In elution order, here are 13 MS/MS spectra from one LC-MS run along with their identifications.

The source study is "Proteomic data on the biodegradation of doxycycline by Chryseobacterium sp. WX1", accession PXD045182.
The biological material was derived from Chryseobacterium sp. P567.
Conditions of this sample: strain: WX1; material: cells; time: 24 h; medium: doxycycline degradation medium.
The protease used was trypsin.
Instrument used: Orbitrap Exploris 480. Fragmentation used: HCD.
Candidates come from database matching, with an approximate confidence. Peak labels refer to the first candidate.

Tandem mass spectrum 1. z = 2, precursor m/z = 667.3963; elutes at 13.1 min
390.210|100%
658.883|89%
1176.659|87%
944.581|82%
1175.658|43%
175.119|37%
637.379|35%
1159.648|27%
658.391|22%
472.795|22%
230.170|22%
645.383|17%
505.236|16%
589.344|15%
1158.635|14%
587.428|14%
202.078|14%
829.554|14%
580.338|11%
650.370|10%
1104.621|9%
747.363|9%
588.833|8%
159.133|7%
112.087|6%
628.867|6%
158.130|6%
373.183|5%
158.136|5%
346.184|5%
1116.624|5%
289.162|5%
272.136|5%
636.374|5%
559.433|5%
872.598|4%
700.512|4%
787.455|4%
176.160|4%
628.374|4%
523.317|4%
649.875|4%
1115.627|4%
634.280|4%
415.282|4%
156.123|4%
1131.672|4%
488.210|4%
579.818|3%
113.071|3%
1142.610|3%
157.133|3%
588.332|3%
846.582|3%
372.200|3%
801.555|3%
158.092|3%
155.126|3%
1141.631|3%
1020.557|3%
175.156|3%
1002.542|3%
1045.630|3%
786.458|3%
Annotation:
| m/z | ion |
|---|---|
| 175.119 | y1 |
| 289.162 | y2 |
| 390.210 | y3 |
| 505.236 | y4 |
| 634.280 | y5 |
| 747.363 | y6 |
| 587.428 | b1 |
| 700.512 | b2 |
| 829.554 | b3 |
| 944.581 | b4 |
| 472.795 | b4^2+ |
| 1045.630 | b5 |
| 523.317 | b5^2+ |
| 580.338 | b6^2+ |
| 158.092 | y1-NH3 |
| 272.136 | y2-NH3 |
| 372.200 | y3-H2O |
| 373.183 | y3-NH3 |
| 488.210 | y4-NH3 |
| 559.433 | a1 |
| 801.555 | a3 |
| 658.391 | precursor-H2O^2+ |
| 658.883 | precursor-NH3^2+ |
| 112.087 | Imm-R-NH3 |
| 230.170 | cleaved tag |
Call: (+229.16)-K(+229.16)LEDTNR [0.99]
Elemental formula: C51[13C]8H102N14[15N]2O18 | Calculated mass: 1332.7767 Da | Cleavages seen: 6 of 6 | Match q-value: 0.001 | Measured neutral mass: 1332.778 Da

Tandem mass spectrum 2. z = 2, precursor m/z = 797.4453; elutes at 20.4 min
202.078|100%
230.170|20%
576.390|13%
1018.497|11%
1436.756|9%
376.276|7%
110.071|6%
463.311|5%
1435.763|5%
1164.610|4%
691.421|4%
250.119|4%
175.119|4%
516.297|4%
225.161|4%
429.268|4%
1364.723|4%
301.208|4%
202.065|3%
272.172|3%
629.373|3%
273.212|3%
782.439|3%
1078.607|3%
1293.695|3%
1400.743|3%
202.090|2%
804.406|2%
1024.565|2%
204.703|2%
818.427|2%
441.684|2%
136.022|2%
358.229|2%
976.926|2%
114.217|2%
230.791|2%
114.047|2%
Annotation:
| m/z | ion |
|---|---|
| 376.276 | y1 |
| 463.311 | y2 |
| 576.390 | y3 |
| 691.421 | y4 |
| 1078.607 | y9 |
| 1293.695 | y12 |
| 301.208 | b1 |
| 358.229 | b2 |
| 429.268 | b3 |
| 516.297 | b4 |
| 804.406 | b8 |
| 1018.497 | b10 |
| 273.212 | a1 |
| 230.170 | cleaved tag |
Call: (+229.16)-AGASSGGSVDISK(+229.16) [0.99]
Elemental formula: C61[13C]8H118N16[15N]2O24 | Calculated mass: 1592.8775 Da | Cleavages seen: 9 of 12 | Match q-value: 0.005 | Measured neutral mass: 1592.876 Da

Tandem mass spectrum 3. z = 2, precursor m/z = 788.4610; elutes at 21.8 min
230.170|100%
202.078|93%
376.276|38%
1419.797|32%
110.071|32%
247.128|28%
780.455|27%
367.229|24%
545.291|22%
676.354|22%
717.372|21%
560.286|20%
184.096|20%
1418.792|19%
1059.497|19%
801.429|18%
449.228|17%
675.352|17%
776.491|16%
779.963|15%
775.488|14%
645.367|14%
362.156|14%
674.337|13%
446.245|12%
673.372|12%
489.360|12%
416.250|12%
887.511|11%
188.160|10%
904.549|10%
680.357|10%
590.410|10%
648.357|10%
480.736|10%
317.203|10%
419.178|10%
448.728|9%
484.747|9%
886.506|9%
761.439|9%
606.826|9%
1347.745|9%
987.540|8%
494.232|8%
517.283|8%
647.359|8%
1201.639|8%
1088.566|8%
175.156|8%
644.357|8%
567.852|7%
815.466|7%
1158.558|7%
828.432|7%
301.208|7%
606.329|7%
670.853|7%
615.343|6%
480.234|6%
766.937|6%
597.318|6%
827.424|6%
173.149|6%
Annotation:
| m/z | ion |
|---|---|
| 376.276 | y1 |
| 489.360 | y2 |
| 590.410 | y3 |
| 775.488 | y5 |
| 317.203 | b1 |
| 446.245 | b2 |
| 560.286 | b3 |
| 673.372 | b4 |
| 801.429 | b5 |
| 230.170 | cleaved tag |
Call: (+229.16)-SENLQGQTLK(+229.16) [0.99]
Elemental formula: C62[13C]8H120N16[15N]2O22 | Calculated mass: 1574.9034 Da | Cleavages seen: 8 of 9 | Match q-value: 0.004 | Measured neutral mass: 1574.907 Da

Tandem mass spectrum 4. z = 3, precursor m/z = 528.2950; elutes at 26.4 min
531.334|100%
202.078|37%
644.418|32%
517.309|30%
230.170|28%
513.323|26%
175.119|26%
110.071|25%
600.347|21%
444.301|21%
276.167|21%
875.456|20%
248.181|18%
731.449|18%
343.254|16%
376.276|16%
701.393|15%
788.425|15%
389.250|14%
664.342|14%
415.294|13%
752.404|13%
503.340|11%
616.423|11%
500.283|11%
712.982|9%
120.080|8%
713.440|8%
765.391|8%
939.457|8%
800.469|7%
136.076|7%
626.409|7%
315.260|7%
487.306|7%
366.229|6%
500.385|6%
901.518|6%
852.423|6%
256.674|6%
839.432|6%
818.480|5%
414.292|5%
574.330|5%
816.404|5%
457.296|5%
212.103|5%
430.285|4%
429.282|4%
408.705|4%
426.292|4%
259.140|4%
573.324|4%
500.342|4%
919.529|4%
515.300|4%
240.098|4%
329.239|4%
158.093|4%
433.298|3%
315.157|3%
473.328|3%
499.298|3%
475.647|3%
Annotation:
| m/z | ion |
|---|---|
| 175.119 | y1 |
| 276.167 | y2 |
| 389.250 | y3 |
| 517.309 | y4 |
| 664.342 | y5 |
| 765.391 | y6 |
| 852.423 | y7 |
| 939.457 | y8 |
| 343.254 | b1 |
| 444.301 | b2 |
| 531.334 | b3 |
| 644.418 | b4 |
| 731.449 | b5 |
| 818.480 | b6 |
| 919.529 | b7 |
| 158.093 | y1-NH3 |
| 259.140 | y2-NH3 |
| 499.298 | y4-H2O |
| 500.283 | y4-NH3 |
| 600.347 | y5-CH4SO |
| 701.393 | y6-CH4SO |
| 788.425 | y7-CH4SO |
| 875.456 | y8-CH4SO |
| 426.292 | b2-H2O |
| 513.323 | b3-H2O |
| 626.409 | b4-H2O |
| 713.440 | b5-H2O |
| 800.469 | b6-H2O |
| 901.518 | b7-H2O |
| 315.260 | a1 |
| 503.340 | a3 |
| 616.423 | a4 |
| 230.170 | cleaved tag |
Call: (+229.16)-ITSISSTM(+15.99)QITR [0.99]
Elemental formula: C63[13C]4H120N17[15N]O23S | Calculated mass: 1581.8599 Da | Cleavages seen: 11 of 11 | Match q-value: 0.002 | Measured neutral mass: 1581.863 Da

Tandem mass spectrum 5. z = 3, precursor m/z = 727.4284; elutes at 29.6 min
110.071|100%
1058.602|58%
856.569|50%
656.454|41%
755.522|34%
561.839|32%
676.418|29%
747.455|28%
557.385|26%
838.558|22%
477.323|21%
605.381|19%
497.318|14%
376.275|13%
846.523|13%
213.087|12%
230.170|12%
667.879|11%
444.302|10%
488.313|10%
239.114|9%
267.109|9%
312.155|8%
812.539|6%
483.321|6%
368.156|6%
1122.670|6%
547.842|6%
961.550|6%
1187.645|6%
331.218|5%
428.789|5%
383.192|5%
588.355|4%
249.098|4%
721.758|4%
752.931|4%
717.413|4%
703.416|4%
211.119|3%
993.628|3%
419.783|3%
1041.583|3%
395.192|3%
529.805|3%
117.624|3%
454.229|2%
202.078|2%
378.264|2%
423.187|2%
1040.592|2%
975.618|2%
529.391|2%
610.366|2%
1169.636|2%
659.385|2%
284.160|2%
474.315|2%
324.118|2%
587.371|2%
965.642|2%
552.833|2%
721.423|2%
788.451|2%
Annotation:
| m/z | ion |
|---|---|
| 376.275 | y1 |
| 477.323 | y2 |
| 605.381 | y3 |
| 676.418 | y4 |
| 747.455 | y5 |
| 846.523 | y6 |
| 961.550 | y7 |
| 1058.602 | y8 |
| 529.805 | y8^2+ |
| 1187.645 | y9 |
| 331.218 | b1 |
| 444.302 | b2 |
| 557.385 | b3 |
| 656.454 | b4 |
| 755.522 | b5 |
| 856.569 | b6 |
| 993.628 | b7 |
| 497.318 | b7^2+ |
| 1122.670 | b8 |
| 561.839 | b8^2+ |
| 610.366 | b9^2+ |
| 667.879 | b10^2+ |
| 717.413 | b11^2+ |
| 752.931 | b12^2+ |
| 788.451 | b13^2+ |
| 587.371 | y3-H2O |
| 588.355 | y3-NH3 |
| 659.385 | y4-NH3 |
| 1040.592 | y8-H2O |
| 1041.583 | y8-NH3 |
| 1169.636 | y9-H2O |
| 838.558 | b6-H2O |
| 975.618 | b7-H2O |
| 488.313 | b7-H2O^2+ |
| 552.833 | b8-H2O^2+ |
| 529.391 | a3 |
| 721.423 | precursor-H2O^3+ |
| 721.758 | precursor-NH3^3+ |
| 211.119 | TH-CO internal |
| 213.087 | PD internal |
| 239.114 | TH internal |
| 249.098 | HE-H2O internal |
| 267.109 | HE internal |
| 312.155 | PDV internal |
| 368.156 | THE internal |
| 383.192 | PDVA internal |
| 454.229 | PDVAA internal |
| 110.071 | Imm-H |
| 230.170 | cleaved tag |
Call: (+229.16)-TIIVVTHEPDVAAQTK(+229.16) [0.99]
Elemental formula: C92[13C]8H168N22[15N]2O29 | Calculated mass: 2179.2618 Da | Cleavages seen: 15 of 15 | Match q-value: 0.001 | Measured neutral mass: 2179.263 Da

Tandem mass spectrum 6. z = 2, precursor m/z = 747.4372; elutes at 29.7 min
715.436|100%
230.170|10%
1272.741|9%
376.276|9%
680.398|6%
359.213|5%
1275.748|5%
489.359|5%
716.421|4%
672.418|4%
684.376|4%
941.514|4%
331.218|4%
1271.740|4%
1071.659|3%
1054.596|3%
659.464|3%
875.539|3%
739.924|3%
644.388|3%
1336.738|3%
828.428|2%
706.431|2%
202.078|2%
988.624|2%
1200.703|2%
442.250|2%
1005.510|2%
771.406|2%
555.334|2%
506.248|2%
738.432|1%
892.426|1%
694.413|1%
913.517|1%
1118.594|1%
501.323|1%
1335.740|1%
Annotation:
| m/z | ion |
|---|---|
| 376.276 | y1 |
| 489.359 | y2 |
| 659.464 | y4 |
| 875.539 | y6 |
| 988.624 | y7 |
| 359.213 | b1 |
| 506.248 | b2 |
| 892.426 | b6 |
| 1005.510 | b7 |
| 1118.594 | b8 |
| 1071.659 | y8-CH4SO |
| 442.250 | b2-CH4SO |
| 555.334 | b3-CH4SO |
| 684.376 | b4-CH4SO |
| 771.406 | b5-CH4SO |
| 828.428 | b6-CH4SO |
| 941.514 | b7-CH4SO |
| 1054.596 | b8-CH4SO |
| 331.218 | a1 |
| 715.436 | precursor-CH4SO^2+ |
| 738.432 | precursor-H2O^2+ |
| 230.170 | cleaved tag |
Call: (+229.16)-EM(+15.99)LESGIIK(+229.16) [0.99]
Elemental formula: C60[13C]8H118N12[15N]2O20S | Calculated mass: 1492.8577 Da | Cleavages seen: 7 of 8 | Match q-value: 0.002 | Measured neutral mass: 1492.860 Da

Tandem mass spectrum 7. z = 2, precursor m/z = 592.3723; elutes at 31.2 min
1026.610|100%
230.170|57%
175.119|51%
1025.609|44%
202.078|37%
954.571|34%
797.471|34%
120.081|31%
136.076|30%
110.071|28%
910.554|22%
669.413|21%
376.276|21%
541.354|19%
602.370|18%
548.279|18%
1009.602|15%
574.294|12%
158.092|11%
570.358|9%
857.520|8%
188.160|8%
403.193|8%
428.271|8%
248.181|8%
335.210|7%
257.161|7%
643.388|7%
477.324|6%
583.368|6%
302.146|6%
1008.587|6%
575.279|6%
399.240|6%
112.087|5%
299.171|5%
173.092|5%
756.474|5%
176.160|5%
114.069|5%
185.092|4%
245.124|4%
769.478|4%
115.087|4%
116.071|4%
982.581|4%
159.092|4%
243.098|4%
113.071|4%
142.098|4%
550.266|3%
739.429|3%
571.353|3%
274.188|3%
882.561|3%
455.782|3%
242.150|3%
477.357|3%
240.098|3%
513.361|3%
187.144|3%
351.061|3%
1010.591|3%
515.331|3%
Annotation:
| m/z | ion |
|---|---|
| 175.119 | y1 |
| 274.188 | y2 |
| 515.331 | y4 |
| 643.388 | y5 |
| 756.474 | y6 |
| 857.520 | y7 |
| 428.271 | b2 |
| 541.354 | b3 |
| 669.413 | b4 |
| 797.471 | b5 |
| 910.554 | b6 |
| 158.092 | y1-NH3 |
| 257.161 | y2-NH3 |
| 513.361 | a3 |
| 769.478 | a5 |
| 882.561 | a6 |
| 583.368 | precursor-H2O^2+ |
| 112.087 | Imm-R-NH3 |
| 230.170 | cleaved tag |
Call: (+229.16)-PTIQQLVR [0.99]
Elemental formula: C50[13C]4H95N14[15N]O14 | Calculated mass: 1182.7287 Da | Cleavages seen: 7 of 7 | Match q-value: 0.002 | Measured neutral mass: 1182.730 Da

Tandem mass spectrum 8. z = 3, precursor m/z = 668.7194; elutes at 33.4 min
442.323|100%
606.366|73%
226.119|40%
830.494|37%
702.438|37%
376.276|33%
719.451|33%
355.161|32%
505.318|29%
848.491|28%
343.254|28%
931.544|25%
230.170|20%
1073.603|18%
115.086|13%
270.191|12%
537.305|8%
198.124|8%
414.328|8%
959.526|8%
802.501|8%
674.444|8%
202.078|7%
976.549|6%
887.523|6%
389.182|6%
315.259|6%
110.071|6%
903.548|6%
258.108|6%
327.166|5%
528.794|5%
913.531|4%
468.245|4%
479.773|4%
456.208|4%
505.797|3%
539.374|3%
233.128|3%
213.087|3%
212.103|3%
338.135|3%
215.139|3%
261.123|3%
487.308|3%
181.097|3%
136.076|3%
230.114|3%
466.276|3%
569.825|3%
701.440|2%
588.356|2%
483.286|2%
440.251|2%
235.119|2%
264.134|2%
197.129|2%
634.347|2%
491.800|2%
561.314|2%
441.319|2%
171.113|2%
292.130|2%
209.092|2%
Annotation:
| m/z | ion |
|---|---|
| 376.276 | y1 |
| 505.318 | y2 |
| 606.366 | y3 |
| 719.451 | y4 |
| 848.491 | y5 |
| 976.549 | y6 |
| 1073.603 | y7 |
| 537.305 | y7^2+ |
| 343.254 | b1 |
| 442.323 | b2 |
| 539.374 | b3 |
| 702.438 | b4 |
| 830.494 | b5 |
| 931.544 | b6 |
| 487.308 | y2-H2O |
| 588.356 | y3-H2O |
| 701.440 | y4-H2O |
| 959.526 | y6-NH3 |
| 479.773 | y6-H2O^2+ |
| 528.794 | y7-NH3^2+ |
| 913.531 | b6-H2O |
| 315.259 | a1 |
| 414.328 | a2 |
| 674.444 | a4 |
| 802.501 | a5 |
| 903.548 | a6 |
| 197.129 | VP internal |
| 198.124 | PQ-CO internal |
| 212.103 | QT-H2O internal |
| 215.139 | IT internal |
| 226.119 | PQ internal |
| 230.114 | QT internal |
| 233.128 | PY-CO internal |
| 258.108 | QE internal |
| 261.123 | PY internal |
| 264.134 | YQ-CO internal |
| 292.130 | YQ internal |
| 327.166 | QTP internal |
| 355.161 | PQE internal |
| 389.182 | PYQ internal |
| 456.208 | TPQE internal |
| 468.245 | PQEI internal |
| 136.076 | Imm-Y |
| 230.170 | cleaved tag |
Call: (+229.16)-LVPYQTPQEITEK(+229.16) [0.99]
Elemental formula: C86[13C]8H152N18[15N]2O27 | Calculated mass: 2003.1345 Da | Cleavages seen: 12 of 12 | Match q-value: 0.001 | Measured neutral mass: 2003.136 Da

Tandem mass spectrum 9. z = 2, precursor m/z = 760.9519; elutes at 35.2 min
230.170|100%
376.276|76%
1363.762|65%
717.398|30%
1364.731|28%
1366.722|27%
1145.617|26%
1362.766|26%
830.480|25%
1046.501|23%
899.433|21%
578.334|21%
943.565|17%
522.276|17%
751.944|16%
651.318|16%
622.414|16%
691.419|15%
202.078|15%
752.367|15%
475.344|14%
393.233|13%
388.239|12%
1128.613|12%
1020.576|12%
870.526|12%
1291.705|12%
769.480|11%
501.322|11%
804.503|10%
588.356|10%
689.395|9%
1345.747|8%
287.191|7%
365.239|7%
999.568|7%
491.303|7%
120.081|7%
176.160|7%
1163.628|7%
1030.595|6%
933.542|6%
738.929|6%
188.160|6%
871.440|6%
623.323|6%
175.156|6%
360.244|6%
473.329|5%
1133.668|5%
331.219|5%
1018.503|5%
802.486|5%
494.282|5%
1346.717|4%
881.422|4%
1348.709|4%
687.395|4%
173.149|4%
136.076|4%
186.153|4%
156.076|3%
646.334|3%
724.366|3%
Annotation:
| m/z | ion |
|---|---|
| 376.276 | y1 |
| 491.303 | y2 |
| 578.334 | y3 |
| 691.419 | y4 |
| 804.503 | y5 |
| 933.542 | y6 |
| 1020.576 | y7 |
| 1133.668 | y8 |
| 287.191 | b1 |
| 388.239 | b2 |
| 501.322 | b3 |
| 588.356 | b4 |
| 717.398 | b5 |
| 830.480 | b6 |
| 943.565 | b7 |
| 1030.595 | b8 |
| 1145.617 | b9 |
| 360.244 | a2 |
| 473.329 | a3 |
| 802.486 | a6 |
| 751.944 | precursor-H2O^2+ |
| 230.170 | cleaved tag |
Call: (+229.16)-GTLSEIISDK(+229.16) [0.99]
Elemental formula: C61[13C]8H119N13[15N]2O22 | Calculated mass: 1519.8863 Da | Cleavages seen: 9 of 9 | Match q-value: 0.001 | Measured neutral mass: 1519.889 Da

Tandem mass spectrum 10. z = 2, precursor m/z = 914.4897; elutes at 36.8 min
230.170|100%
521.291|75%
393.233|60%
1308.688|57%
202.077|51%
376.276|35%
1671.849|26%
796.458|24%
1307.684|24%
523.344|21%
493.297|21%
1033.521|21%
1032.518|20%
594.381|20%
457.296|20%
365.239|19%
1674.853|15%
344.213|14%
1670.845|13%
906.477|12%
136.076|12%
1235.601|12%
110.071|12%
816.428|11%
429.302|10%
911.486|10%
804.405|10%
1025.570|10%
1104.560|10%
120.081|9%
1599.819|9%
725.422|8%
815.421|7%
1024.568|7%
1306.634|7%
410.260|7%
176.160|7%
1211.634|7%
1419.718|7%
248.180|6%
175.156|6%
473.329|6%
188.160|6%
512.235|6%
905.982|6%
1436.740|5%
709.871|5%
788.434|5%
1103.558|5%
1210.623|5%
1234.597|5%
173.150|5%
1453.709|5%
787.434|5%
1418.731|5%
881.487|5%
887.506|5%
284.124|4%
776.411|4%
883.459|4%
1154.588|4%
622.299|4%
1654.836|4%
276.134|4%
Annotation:
| m/z | ion |
|---|---|
| 376.276 | y1 |
| 523.344 | y2 |
| 594.381 | y3 |
| 725.422 | y4 |
| 796.458 | y5 |
| 911.486 | y6 |
| 1024.568 | y7 |
| 1210.623 | y9 |
| 1307.684 | y10 |
| 393.233 | b1 |
| 521.291 | b2 |
| 804.405 | b5 |
| 1032.518 | b7 |
| 1103.558 | b8 |
| 1234.597 | b9 |
| 1418.731 | y11-NH3 |
| 365.239 | a1 |
| 493.297 | a2 |
| 776.411 | a5 |
| 905.982 | precursor-NH3^2+ |
| 284.124 | PGE internal |
| 512.235 | PGELD internal |
| 120.081 | Imm-F |
| 136.076 | Imm-Y |
| 230.170 | cleaved tag |
| 1033.521 | b7 isotope |
| 1211.634 | y9 isotope |
Call: (+229.16)-YQPGELDAMAFK(+229.16) [0.99]
Elemental formula: C78[13C]8H132N16[15N]2O23S | Calculated mass: 1826.9643 Da | Cleavages seen: 10 of 11 | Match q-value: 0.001 | Measured neutral mass: 1826.965 Da

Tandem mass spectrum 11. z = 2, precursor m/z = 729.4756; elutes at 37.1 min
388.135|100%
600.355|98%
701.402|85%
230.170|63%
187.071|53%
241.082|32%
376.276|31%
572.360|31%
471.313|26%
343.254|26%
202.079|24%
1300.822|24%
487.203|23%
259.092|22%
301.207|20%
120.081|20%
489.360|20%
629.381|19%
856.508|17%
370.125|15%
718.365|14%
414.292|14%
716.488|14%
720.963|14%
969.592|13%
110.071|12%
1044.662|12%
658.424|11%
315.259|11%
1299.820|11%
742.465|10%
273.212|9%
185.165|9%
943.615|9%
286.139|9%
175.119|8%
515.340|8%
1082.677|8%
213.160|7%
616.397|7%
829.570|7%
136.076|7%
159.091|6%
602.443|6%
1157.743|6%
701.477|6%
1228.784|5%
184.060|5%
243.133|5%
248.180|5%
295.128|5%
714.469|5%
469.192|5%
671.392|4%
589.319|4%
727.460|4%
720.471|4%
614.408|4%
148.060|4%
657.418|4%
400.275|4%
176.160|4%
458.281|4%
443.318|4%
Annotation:
| m/z | ion |
|---|---|
| 376.276 | y1 |
| 489.360 | y2 |
| 602.443 | y3 |
| 716.488 | y4 |
| 829.570 | y5 |
| 943.615 | y6 |
| 1044.662 | y7 |
| 1157.743 | y8 |
| 301.207 | b1 |
| 414.292 | b2 |
| 515.340 | b3 |
| 629.381 | b4 |
| 742.465 | b5 |
| 856.508 | b6 |
| 969.592 | b7 |
| 1082.677 | b8 |
| 273.212 | a1 |
| 714.469 | a5 |
| 720.471 | precursor-H2O^2+ |
| 720.963 | precursor-NH3^2+ |
| 230.170 | cleaved tag |
Call: (+229.16)-ALTNINILK(+229.16) [0.99]
Elemental formula: C61[13C]8H122N14[15N]2O17 | Calculated mass: 1456.9383 Da | Cleavages seen: 8 of 8 | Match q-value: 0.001 | Measured neutral mass: 1456.937 Da

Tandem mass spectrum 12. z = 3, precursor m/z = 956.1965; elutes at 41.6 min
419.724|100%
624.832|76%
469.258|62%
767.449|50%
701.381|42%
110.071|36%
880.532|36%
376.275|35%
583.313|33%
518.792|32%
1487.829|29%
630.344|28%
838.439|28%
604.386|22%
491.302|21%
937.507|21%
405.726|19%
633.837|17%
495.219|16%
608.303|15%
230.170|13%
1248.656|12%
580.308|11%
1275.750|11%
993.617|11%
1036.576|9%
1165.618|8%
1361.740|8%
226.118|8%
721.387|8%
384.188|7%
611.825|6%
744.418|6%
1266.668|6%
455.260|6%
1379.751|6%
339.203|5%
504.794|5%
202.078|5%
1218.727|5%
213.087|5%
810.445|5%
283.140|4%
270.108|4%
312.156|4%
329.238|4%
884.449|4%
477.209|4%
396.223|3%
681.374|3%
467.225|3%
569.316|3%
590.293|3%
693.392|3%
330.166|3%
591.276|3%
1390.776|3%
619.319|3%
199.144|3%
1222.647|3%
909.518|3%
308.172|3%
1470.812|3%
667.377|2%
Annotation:
| m/z | ion |
|---|---|
| 376.275 | y1 |
| 491.302 | y2 |
| 604.386 | y3 |
| 767.449 | y4 |
| 880.532 | y5 |
| 993.617 | y6 |
| 1218.727 | y8 |
| 1275.750 | y9 |
| 1390.776 | y10 |
| 1487.829 | y11 |
| 744.418 | y11^2+ |
| 329.238 | b1 |
| 630.344 | b3 |
| 701.381 | b4 |
| 838.439 | b5 |
| 419.724 | b5^2+ |
| 937.507 | b6 |
| 469.258 | b6^2+ |
| 1036.576 | b7 |
| 518.792 | b7^2+ |
| 1165.618 | b8 |
| 583.313 | b8^2+ |
| 1266.668 | b9 |
| 633.837 | b9^2+ |
| 1379.751 | b10 |
| 1470.812 | y11-NH3 |
| 1248.656 | b9-H2O |
| 624.832 | b9-H2O^2+ |
| 1361.740 | b10-H2O |
| 681.374 | b10-H2O^2+ |
| 810.445 | a5 |
| 909.518 | a6 |
| 199.144 | VV internal |
| 213.087 | PD internal |
| 226.118 | PQ internal |
| 270.108 | PDG internal |
| 283.140 | GPQ internal |
| 308.172 | AHV internal |
| 312.156 | VET-H2O internal |
| 330.166 | VET internal |
| 339.203 | PQI internal |
| 396.223 | GPQI internal |
| 495.219 | PDGPQ internal |
| 608.303 | PDGPQI internal |
| 110.071 | Imm-H |
| 230.170 | cleaved tag |
Call: (+229.16)-VWDAHVVETIPDGPQIIYIDK(+229.16) [0.99]
Elemental formula: C128[13C]8H210N28[15N]2O37 | Calculated mass: 2865.5682 Da | Cleavages seen: 18 of 20 | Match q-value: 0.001 | Measured neutral mass: 2865.568 Da

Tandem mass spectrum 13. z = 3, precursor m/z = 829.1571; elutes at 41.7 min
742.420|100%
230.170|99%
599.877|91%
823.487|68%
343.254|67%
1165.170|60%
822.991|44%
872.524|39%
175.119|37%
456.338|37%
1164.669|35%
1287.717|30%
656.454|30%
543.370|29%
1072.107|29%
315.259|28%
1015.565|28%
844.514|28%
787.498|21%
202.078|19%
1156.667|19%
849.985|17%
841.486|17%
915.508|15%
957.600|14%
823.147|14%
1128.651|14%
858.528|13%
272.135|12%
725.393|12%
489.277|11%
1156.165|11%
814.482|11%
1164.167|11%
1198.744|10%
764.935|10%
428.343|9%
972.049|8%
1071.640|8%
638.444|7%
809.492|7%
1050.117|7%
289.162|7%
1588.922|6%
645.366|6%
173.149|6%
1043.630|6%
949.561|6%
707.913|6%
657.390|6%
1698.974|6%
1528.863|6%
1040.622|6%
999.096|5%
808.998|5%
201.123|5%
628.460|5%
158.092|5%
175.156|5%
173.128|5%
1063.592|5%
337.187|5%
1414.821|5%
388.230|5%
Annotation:
| m/z | ion |
|---|---|
| 175.119 | y1 |
| 289.162 | y2 |
| 388.230 | y3 |
| 489.277 | y4 |
| 645.366 | y6 |
| 742.420 | y7 |
| 841.486 | y8 |
| 1198.744 | y9 |
| 599.877 | y9^2+ |
| 657.390 | y10^2+ |
| 1414.821 | y11 |
| 707.913 | y11^2+ |
| 1528.863 | y12 |
| 764.935 | y12^2+ |
| 1698.974 | y14 |
| 849.985 | y14^2+ |
| 915.508 | y15^2+ |
| 972.049 | y16^2+ |
| 1015.565 | y17^2+ |
| 1072.107 | y18^2+ |
| 343.254 | b1 |
| 456.338 | b2 |
| 543.370 | b3 |
| 656.454 | b4 |
| 787.498 | b5 |
| 844.514 | b6 |
| 957.600 | b7 |
| 1071.640 | b8 |
| 1287.717 | b10 |
| 822.991 | b11^2+ |
| 872.524 | b12^2+ |
| 949.561 | b14^2+ |
| 999.096 | b15^2+ |
| 1156.165 | b18^2+ |
| 158.092 | y1-NH3 |
| 272.135 | y2-NH3 |
| 725.393 | y7-NH3 |
| 1063.592 | y18-NH3^2+ |
| 638.444 | b4-H2O |
| 814.482 | b11-NH3^2+ |
| 1040.622 | b16-H2O^2+ |
| 315.259 | a1 |
| 428.343 | a2 |
| 628.460 | a4 |
| 823.147 | precursor-H2O^3+ |
| 823.487 | precursor-NH3^3+ |
| 173.128 | IS-CO internal |
| 201.123 | IS internal |
| 230.170 | cleaved tag |
| 1156.667 | b18^2+ isotope |
Call: (+229.16)-LISLMGLNTDK(+229.16)VPGVTVNR [0.99]
Elemental formula: C104[13C]8H195N27[15N]2O31S | Calculated mass: 2484.4504 Da | Cleavages seen: 18 of 18 | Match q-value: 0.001 | Measured neutral mass: 2484.449 Da